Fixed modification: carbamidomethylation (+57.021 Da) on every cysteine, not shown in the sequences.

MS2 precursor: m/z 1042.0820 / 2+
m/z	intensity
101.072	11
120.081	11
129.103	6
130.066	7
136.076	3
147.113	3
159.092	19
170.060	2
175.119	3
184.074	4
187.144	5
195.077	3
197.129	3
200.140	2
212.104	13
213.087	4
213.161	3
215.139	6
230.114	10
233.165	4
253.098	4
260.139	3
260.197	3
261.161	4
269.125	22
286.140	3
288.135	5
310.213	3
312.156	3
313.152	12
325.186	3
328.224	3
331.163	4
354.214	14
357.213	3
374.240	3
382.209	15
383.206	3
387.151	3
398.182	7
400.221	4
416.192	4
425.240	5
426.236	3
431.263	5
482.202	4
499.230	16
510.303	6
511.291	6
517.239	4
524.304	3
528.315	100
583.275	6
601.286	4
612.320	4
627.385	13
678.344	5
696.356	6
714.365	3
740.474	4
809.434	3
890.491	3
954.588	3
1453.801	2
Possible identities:
#1 WTQTIGDVDITILVPGNLK 90%
PTMs: none
Molecular formula: C95H155N23O29
Calculated monoisotopic mass: 2082.1361 Da
Precursor error: +6.4 ppm
Cleavages seen: 12 of 18
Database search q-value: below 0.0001
Protein match: Nuclear movement protein nudC (NCU02588, V5IQG2)
Location: 32-50
Taxon: Neurospora crassa
Stretches of unproven order: W1-T2, G6-I10, T11-I12
Fragment annotation: imm(Q) 101.07 | y1-H2O 129.10 | y1 147.11 | imm(W) 159.09 | int TI-CO 187.14 | int VP 197.13 | int TQ-H2O 212.10 | int LV 213.16 | int TI 215.14 | int TQ 230.11 | a2 260.14 | y2 260.20 | int PGN 269.13 | int IGD 286.14 | b2 288.14 | int LVP 310.21 | int TQT-H2O 313.15 | int ITI 328.22 | int TQT 331.16 | y3-NH3 357.21 | y3 374.24 | int PGNL 382.21 | int GDVD 387.15 | b3-H2O 398.18 | int QTIG 400.22 | b3 416.19 | y4 431.26 | b4-H2O 499.23 | y5-NH3 511.29 | b4 517.24 | y5 528.32 | b5-H2O 612.32 | y6 627.39 | y7 740.47 | y9 954.59 | y14 1453.80

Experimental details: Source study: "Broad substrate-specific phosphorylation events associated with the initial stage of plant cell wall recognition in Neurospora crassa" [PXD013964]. Species sampled: Neurospora crassa. Experimental condition: strain: FGSC 2489; genotype: wild type; medium: Vogel's salts, pre-grown on 2% sucrose; treatment: D-galacturonic acid + L-rhamnose; dose: 1 mM each; time: 2 minute. Protein cleavage by trypsin. The data come from Q Exactive.